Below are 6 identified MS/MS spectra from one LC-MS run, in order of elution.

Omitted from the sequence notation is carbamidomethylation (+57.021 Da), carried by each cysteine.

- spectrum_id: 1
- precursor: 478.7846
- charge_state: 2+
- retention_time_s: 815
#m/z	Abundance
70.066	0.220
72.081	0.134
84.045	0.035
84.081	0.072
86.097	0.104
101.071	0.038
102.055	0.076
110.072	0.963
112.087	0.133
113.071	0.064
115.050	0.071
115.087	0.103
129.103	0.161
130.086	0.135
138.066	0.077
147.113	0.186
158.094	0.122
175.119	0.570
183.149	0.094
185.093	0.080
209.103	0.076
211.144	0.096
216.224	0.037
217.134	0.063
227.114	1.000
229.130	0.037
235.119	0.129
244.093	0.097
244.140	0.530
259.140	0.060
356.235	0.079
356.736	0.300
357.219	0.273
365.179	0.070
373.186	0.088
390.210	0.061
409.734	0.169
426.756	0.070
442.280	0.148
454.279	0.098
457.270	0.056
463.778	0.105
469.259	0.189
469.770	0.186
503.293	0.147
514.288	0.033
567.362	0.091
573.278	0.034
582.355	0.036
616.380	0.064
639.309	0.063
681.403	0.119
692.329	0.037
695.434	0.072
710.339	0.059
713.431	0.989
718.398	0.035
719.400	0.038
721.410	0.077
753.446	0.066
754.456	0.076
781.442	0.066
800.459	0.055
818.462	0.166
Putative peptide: SRPIINTR (confident)
Chemical formula: C40H73N15O12 | Error: -1.7 ppm
Ion assignments:
b2-NH3	227.11
y6	713.43
y1	175.12
b2	244.14
y6++	357.22
immonium P	70.07
y4	503.29
immonium R-NH3	112.09
y1-NH3	158.09
b6	681.40
immonium L/I	86.10
b4	454.28
int(PI)	211.14
int(PI-CO)	183.15
b5	567.36
y3-NH3	373.19
y7-NH3++	426.76
y5	616.38
y3	390.21
y2-NH3	259.14

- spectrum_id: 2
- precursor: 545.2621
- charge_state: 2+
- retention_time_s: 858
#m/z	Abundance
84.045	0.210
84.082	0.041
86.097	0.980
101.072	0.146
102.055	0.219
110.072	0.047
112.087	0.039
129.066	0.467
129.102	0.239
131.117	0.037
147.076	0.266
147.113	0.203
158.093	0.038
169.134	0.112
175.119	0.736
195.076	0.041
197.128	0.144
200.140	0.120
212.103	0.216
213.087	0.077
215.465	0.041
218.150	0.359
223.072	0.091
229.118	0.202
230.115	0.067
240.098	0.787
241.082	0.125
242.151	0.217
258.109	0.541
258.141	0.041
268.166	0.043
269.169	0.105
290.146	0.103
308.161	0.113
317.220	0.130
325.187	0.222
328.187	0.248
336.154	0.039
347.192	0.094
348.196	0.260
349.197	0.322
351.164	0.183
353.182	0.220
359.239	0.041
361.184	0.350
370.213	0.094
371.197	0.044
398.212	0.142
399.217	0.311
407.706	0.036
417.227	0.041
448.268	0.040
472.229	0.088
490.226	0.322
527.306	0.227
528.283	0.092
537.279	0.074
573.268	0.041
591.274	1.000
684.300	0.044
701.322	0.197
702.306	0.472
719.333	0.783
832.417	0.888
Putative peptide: EQIQTEADR (confident)
Chemical formula: C43H72N14O19 | Error: -0.2 ppm
Ion assignments:
y5	591.27
immonium L/I	86.10
y7	832.42
b2-H2O	240.10
y6	719.33
y1	175.12
b2	258.11
y6-NH3	702.31
y3	361.18
y4	490.23
b3-H2O	353.18
a1	102.06
int(QI)	242.15
immonium E-H2O	84.05
y6-H2O	701.32
y6-H2O++	351.16
immonium Q	101.07
b2-NH3	241.08
y2	290.15
y8-NH3++	472.23
a2	230.12
b3	371.20
y5-H2O	573.27
immonium R-NH3	112.09
y1-NH3	158.09
y7-H2O++	407.71

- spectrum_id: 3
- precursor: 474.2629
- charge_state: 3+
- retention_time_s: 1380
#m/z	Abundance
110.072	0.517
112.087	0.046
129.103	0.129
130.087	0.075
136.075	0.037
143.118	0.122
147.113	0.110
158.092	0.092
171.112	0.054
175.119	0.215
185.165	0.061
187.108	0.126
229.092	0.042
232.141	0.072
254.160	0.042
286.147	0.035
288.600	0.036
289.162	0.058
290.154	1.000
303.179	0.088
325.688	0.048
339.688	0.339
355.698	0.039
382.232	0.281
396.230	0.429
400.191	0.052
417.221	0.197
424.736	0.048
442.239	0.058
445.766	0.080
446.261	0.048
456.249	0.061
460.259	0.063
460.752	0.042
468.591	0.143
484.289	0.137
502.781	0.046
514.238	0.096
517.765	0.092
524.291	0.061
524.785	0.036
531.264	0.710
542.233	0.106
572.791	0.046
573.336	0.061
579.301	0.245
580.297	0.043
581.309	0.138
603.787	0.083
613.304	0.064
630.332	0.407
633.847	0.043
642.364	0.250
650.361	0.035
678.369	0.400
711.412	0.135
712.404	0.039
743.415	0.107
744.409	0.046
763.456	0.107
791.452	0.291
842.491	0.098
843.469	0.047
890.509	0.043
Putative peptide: HGRIDVLVNNAGR (confident)
Chemical formula: C59H101N23O18 | Error: -1.8 ppm
Ion assignments:
b5++	290.15
y5	531.26
immonium H	110.07
b7++	396.23
y6	630.33
b6	678.37
b6++	339.69
b7	791.45
y12++	642.36
b5	579.30
y1	175.12
y4	417.22
precursor-NH3+++	468.59
int(RIDV)	484.29
y7	743.42
a7	763.46
y8	842.49
y5-NH3	514.24
y1-NH3	158.09
y3	303.18
b8++	445.77
y2	232.14
y6-NH3	613.30
int(GRID)	442.24
y4-NH3	400.19
b4-H2O	446.26
immonium R-NH3	112.09
b9++	502.78
y12-NH3++	633.85
int(NN)	229.09

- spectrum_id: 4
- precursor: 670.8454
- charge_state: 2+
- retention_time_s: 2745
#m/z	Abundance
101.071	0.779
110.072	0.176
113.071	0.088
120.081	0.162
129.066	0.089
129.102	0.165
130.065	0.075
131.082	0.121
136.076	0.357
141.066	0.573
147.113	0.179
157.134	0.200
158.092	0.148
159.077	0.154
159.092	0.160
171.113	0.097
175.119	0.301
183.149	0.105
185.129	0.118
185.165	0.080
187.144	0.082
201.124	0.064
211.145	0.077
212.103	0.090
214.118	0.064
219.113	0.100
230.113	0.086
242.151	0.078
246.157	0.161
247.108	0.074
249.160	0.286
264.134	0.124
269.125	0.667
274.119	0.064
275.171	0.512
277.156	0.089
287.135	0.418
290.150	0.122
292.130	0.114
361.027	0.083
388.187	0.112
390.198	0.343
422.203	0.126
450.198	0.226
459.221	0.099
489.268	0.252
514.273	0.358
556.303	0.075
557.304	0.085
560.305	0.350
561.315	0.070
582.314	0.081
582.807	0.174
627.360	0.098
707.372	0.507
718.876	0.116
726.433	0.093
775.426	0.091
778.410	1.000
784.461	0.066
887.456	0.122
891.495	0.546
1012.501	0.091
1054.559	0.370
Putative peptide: GTQYIAFAVDGAK (confident)
Chemical formula: C61H93N15O19 | Error: -0.7 ppm
Ion assignments:
y8	778.41
immonium Q	101.07
b3-H2O	269.13
b2-H2O	141.07
y9	891.50
y3	275.17
y7	707.37
b3	287.14
y10	1054.56
immonium Y	136.08
y6	560.31
y4	390.20
int(YI-CO)	249.16
y5	489.27
b4	450.20
int(IA-CO)	157.13
y1	147.11
y11-H2O++	582.81
y1-H2O	129.10
immonium F	120.08
b2	159.08
a4	422.20
int(QY-CO)	264.13
int(AFA)	290.15
a2	131.08
int(IA)	185.13
int(QY)	292.13
int(AF)	219.11
int(AV)	171.11
int(TQ-H2O)	212.10
int(GA)	129.07
int(YI)	277.16
int(TQ)	230.11
y2-NH3	201.12

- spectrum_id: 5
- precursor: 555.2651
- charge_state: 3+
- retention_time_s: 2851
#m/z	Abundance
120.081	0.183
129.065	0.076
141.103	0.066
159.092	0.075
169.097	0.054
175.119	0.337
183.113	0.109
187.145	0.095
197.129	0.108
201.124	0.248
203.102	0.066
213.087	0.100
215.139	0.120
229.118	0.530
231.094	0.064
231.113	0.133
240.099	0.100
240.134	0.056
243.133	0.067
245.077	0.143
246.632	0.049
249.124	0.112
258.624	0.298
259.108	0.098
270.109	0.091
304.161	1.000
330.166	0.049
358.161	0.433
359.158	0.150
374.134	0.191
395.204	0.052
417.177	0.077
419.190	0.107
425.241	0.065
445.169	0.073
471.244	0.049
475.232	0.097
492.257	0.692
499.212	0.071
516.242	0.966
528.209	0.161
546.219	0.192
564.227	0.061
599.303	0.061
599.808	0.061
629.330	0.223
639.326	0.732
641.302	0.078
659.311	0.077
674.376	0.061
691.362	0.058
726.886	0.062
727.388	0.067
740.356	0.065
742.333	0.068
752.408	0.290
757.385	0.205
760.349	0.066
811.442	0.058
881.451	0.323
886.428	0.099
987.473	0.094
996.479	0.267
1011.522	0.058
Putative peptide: EFDATITEQLPDER (confident)
Chemical formula: C71H110N18O28 | Error: -0.1 ppm
Ion assignments:
y2	304.16
y4	516.24
y1	175.12
y4++	258.62
y5	629.33
y6	757.39
b5-H2O	546.22
b3-H2O	374.13
immonium F	120.08
int(TEQ)	359.16
int(DE)	245.08
int(TI)	215.14
a2	249.12
int(TI-H2O)	197.13
y3	419.19
int(PD)	213.09
y7	886.43
b2-H2O	259.11
int(TI-CO)	187.15
y8	987.47
b4-H2O	445.17
y4-NH3	499.21
b7-H2O	760.35
y6-NH3	740.36
b5	564.23

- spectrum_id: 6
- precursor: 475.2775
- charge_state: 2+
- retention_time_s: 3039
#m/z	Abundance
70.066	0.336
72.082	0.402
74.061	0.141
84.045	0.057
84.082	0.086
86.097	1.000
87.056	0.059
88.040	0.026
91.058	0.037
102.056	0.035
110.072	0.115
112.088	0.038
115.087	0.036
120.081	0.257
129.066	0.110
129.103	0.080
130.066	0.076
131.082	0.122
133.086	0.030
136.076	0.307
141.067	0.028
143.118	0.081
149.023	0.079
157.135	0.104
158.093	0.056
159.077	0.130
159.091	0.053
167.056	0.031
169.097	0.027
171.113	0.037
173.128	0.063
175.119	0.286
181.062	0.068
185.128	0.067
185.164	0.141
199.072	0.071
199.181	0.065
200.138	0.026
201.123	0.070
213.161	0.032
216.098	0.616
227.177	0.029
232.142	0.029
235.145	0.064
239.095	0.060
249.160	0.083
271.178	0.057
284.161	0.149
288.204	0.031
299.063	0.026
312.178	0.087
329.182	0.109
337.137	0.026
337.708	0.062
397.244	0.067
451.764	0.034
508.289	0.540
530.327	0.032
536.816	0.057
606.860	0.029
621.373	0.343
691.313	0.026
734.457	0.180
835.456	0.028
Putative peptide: TNLLGYLR (confident)
Chemical formula: C43H72N12O12 | Error: +1.2 ppm
Ion assignments:
immonium L/I	86.10
b2	216.10
y4	508.29
y5	621.37
immonium Y	136.08
y1	175.12
y6	734.46
a1	74.06
b3	329.18
int(LG-CO)	143.12
b2-NH3	199.07
int(LL-CO)	199.18
immonium N	87.06
y2-NH3	271.18
y1-NH3	158.09
immonium R-NH3	112.09
int(LG)	171.11
y2	288.20
int(LL)	227.18

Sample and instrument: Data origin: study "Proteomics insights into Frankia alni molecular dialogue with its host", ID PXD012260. Organism of origin: Frankia alni ACN14a. Protease used: trypsin. Tandem mass spectra were obtained on Q Exactive.